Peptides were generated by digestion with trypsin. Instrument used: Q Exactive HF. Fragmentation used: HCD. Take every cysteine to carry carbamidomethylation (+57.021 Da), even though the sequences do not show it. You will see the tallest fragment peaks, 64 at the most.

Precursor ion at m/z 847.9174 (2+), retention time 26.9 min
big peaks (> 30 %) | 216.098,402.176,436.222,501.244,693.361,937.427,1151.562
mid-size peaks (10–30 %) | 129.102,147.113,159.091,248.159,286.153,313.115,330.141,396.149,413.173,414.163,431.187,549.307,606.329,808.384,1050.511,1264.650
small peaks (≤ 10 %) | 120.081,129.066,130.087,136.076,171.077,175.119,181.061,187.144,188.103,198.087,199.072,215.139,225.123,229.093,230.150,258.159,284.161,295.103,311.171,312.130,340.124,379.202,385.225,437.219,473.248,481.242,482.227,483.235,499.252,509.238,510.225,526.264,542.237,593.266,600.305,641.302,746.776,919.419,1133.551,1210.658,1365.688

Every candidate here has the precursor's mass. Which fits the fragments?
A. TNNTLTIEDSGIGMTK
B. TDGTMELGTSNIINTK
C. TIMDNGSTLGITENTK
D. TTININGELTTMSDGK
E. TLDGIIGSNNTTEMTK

A, i.e. TNNTLTIEDSGIGMTK. The matched b and y ions number 16 for A, 2 for B, 3 for C, 1 for D and 5 for E.

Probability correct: 99%
Identified fragments:
* 147.113 = y1+
* 248.159 = y2+
* 379.202 = y3+
* 436.222 = y4+
* 549.307 = y5+
* 606.329 = y6+
* 693.361 = y7+
* 808.384 = y8+
* 937.427 = y9+
* 1050.511 = y10+
* 1151.562 = y11+
* 1264.650 = y12+
* 1365.688 = y13+
* 216.098 = b2+
* 330.141 = b3+
* 431.187 = b4+
* 129.102 = y1-H2O+
* 130.087 = y1-NH3+
* 230.150 = y2-H2O+
* 919.419 = y9-H2O+
* 1133.551 = y11-H2O+
* 198.087 = b2-H2O+
* 199.072 = b2-NH3+
* 312.130 = b3-H2O+
* 313.115 = b3-NH3+
* 413.173 = b4-H2O+
* 414.163 = b4-NH3+
* 526.264 = b5-H2O+
* 188.103 = a2+
* 187.144 = internal-TL-CO
* 215.139 = internal-TL
* 229.093 = internal-NN